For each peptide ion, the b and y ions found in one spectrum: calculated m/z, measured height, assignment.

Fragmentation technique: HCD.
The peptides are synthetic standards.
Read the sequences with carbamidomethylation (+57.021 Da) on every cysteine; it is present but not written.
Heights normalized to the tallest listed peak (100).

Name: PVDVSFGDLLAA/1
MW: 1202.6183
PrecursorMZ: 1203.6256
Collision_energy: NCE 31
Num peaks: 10
197.1284 12 b2
312.1554 100 b3
411.2238 48 b4
498.2558 29 b5
645.3243 6 b6
702.3457 4 b7
817.3727 61 b8
930.4567 28 b9
1043.5408 10 b10
1114.5779 4 b11

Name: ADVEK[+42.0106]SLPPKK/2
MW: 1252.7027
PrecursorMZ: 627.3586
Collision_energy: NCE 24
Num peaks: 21
147.1128 12 y1
187.0713 3 b2
275.2078 3 y2
286.1397 8 b3
372.2605 11 y3
415.1823 7 b4
420.2711 2 y7^2+
469.3133 100 y4
484.7924 10 y8^2+
534.3266 46 y9^2+
582.3973 7 y5
585.2878 12 b5
591.8401 8 y10^2+
669.4294 28 y6
672.3199 7 b6
785.4039 12 b7
839.5349 18 y7
882.4567 1 b8
968.5775 20 y8
1067.6459 5 y9
1107.6045 4 b10

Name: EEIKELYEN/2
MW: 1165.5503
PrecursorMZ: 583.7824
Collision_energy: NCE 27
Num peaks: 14
133.0608 100 y1
259.0925 20 b2
262.1034 15 y2
371.7027 8 b6^2+
425.1667 14 y3
500.2715 3 b4
538.2507 3 y4
629.3141 6 b5
667.2933 3 y5
742.3981 17 b6
795.3883 20 y6
905.4615 15 b7
908.4724 20 y7
1034.5040 17 b8